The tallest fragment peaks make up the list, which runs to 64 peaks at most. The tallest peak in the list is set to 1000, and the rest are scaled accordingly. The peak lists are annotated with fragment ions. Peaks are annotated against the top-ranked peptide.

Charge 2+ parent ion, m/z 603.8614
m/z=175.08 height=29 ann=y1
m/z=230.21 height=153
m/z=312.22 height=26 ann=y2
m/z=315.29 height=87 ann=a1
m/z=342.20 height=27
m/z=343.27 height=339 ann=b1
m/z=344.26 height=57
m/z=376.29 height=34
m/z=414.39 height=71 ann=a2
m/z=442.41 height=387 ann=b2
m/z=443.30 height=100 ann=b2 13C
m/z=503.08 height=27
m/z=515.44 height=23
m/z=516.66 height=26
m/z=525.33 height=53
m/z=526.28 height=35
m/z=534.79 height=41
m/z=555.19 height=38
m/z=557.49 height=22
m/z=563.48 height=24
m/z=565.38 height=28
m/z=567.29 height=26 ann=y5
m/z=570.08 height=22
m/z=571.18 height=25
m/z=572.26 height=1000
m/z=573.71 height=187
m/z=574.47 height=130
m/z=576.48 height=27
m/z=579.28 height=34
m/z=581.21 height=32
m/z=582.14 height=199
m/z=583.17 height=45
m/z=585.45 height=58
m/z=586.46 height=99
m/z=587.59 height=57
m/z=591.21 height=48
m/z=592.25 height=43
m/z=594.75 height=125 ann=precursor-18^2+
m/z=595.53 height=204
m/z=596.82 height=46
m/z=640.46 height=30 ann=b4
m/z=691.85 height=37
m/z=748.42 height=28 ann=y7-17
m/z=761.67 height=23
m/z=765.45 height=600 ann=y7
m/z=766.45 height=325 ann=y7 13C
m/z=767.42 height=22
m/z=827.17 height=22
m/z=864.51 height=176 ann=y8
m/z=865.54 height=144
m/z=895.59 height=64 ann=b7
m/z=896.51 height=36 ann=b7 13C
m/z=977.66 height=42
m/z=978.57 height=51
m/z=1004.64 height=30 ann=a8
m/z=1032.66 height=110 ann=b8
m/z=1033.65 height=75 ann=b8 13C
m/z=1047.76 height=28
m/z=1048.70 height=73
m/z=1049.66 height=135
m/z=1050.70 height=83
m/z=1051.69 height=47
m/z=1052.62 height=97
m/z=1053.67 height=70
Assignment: (tmt)-LVPTGPTHR, 95%
Chemical formula: C51[13C]4H92N15[15N]O14 | Error: -0.1 ppm | Share of listed intensity explained: 42% | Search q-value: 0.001 | Organism: Homo sapiens

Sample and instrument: Taxon: Homo sapiens. Digestion enzyme: trypsin. Peptides were fragmented with CID and the spectra were recorded on Orbitrap Fusion. Fragment tolerance: 0.5 m/z.